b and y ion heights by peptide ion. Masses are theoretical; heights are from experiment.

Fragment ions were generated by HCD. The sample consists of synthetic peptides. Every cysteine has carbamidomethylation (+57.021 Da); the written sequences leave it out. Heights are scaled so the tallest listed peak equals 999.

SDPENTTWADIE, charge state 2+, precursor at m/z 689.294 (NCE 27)
<peaks>
1117.443 [389] "b(10)"
1002.416 [147] "b(9)"
931.379 [314] "b(8)"
745.300 [309] "b(7)"
644.252 [274] "b(6)"
633.288 [150] "y(5)"
447.209 [141] "y(4)"
261.145 [582] "y(2)"
148.060 [999] "y(1)"
</peaks>

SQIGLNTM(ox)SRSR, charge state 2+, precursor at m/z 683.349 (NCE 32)
<peaks>
1037.516 [40] "y(9)"
867.410 [43] "y(7)"
639.833 [28] "y(11)^2+"
613.330 [51] "b(6)"
575.803 [85] "y(10)^2+"
519.261 [54] "y(9)^2+"
505.284 [66] "y(4)"
499.287 [97] "b(5)"
386.203 [156] "b(4)"
329.182 [113] "b(3)"
262.151 [64] "y(2)"
216.098 [999] "b(2)"
175.119 [160] "y(1)"
</peaks>

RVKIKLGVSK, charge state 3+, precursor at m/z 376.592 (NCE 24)
<peaks>
872.593 [9] "y(8)"
744.498 [25] "y(7)"
738.535 [12] "b(6)"
631.414 [138] "y(6)"
625.451 [86] "b(5)"
503.319 [621] "y(5)"
497.356 [292] "b(4)"
491.332 [999] "b(9)^2+"
486.334 [24] "y(9)^2+"
447.816 [546] "b(8)^2+"
436.800 [11] "y(8)^2+"
398.282 [64] "b(7)^2+"
390.235 [500] "y(4)"
384.272 [304] "b(3)"
372.753 [116] "y(7)^2+"
369.771 [486] "b(6)^2+"
333.213 [44] "y(3)"
316.211 [133] "y(6)^2+"
313.229 [831] "b(5)^2+"
256.177 [35] "b(2)"
252.163 [48] "y(5)^2+"
249.182 [80] "b(4)^2+"
234.145 [212] "y(2)"
192.640 [11] "b(3)^2+"
147.113 [273] "y(1)"
</peaks>

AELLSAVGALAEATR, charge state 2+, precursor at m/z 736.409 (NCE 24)
<peaks>
1297.700 [5] "b(14)"
1271.732 [20] "y(13)"
1196.652 [10] "b(13)"
1158.648 [92] "y(12)"
1125.615 [14] "b(12)"
1045.564 [429] "y(11)"
996.572 [32] "b(11)"
958.532 [216] "y(10)"
925.535 [54] "b(10)"
887.495 [413] "y(9)"
812.451 [81] "b(9)"
788.426 [999] "y(8)"
741.414 [63] "b(8)"
731.405 [209] "y(7)"
700.891 [5] "y(14)^2+"
684.393 [288] "b(7)"
660.367 [193] "y(6)"
636.370 [88] "y(13)^2+"
585.324 [259] "b(6)"
579.828 [68] "y(12)^2+"
547.283 [275] "y(5)"
523.285 [13] "y(11)^2+"
514.287 [126] "b(5)"
479.769 [3] "y(10)^2+"
476.246 [176] "y(4)"
444.251 [8] "y(9)^2+"
427.255 [234] "b(4)"
366.206 [2] "y(7)^2+"
347.204 [100] "y(3)"
314.171 [586] "b(3)"
276.167 [69] "y(2)"
201.087 [175] "b(2)"
175.119 [42] "y(1)"
</peaks>

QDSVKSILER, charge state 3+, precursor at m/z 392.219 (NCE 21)
<peaks>
745.457 [51] "y(6)"
645.320 [7] "b(6)"
617.362 [259] "y(5)"
558.288 [7] "b(5)"
530.330 [161] "y(4)"
523.796 [272] "y(9)^2+"
466.282 [284] "y(8)^2+"
430.193 [22] "b(4)"
422.766 [54] "y(7)^2+"
417.246 [999] "y(3)"
373.232 [170] "y(6)^2+"
331.125 [6] "b(3)"
309.184 [20] "y(5)^2+"
304.162 [295] "y(2)"
265.668 [24] "y(4)^2+"
244.093 [34] "b(2)"
209.126 [143] "y(3)^2+"
175.119 [83] "y(1)"
</peaks>

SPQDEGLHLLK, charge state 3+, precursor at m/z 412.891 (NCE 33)
<peaks>
1052.573 [29] "y(9)"
924.515 [253] "y(8)"
809.488 [190] "y(7)"
680.445 [537] "y(6)"
623.424 [87] "y(5)"
614.242 [34] "b(6)"
575.317 [129] "y(10)^2+"
526.790 [67] "y(9)^2+"
510.340 [695] "y(4)"
462.761 [230] "y(8)^2+"
432.696 [180] "b(8)^2+"
428.178 [92] "b(4)"
405.248 [81] "y(7)^2+"
373.281 [610] "y(3)"
340.726 [266] "y(6)^2+"
313.151 [27] "b(3)"
312.216 [90] "y(5)^2+"
260.197 [683] "y(2)"
255.674 [556] "y(4)^2+"
185.092 [434] "b(2)"
147.113 [999] "y(1)"
</peaks>

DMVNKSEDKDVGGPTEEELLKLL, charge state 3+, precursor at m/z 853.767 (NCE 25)
<peaks>
1298.720 [89] "y(12)"
1158.057 [526] "b(21)^2+"
1157.113 [135] "y(21)^2+"
1107.579 [167] "y(20)^2+"
1094.010 [999] "b(20)^2+"
1050.557 [152] "y(19)^2+"
1037.468 [505] "b(19)^2+"
986.510 [312] "y(18)^2+"
980.926 [373] "b(18)^2+"
919.383 [176] "b(8)"
916.404 [257] "b(17)^2+"
878.472 [151] "y(16)^2+"
851.883 [171] "b(16)^2+"
631.290 [324] "b(11)^2+"
592.842 [89] "y(10)^2+"
588.281 [87] "b(5)"
581.756 [278] "b(10)^2+"
524.242 [71] "b(9)^2+"
486.365 [174] "y(4)"
460.195 [97] "b(8)^2+"
460.186 [97] "b(4)"
373.281 [520] "y(3)"
346.143 [215] "b(3)"
247.075 [412] "b(2)"
245.186 [609] "y(2)"
132.102 [112] "y(1)"
</peaks>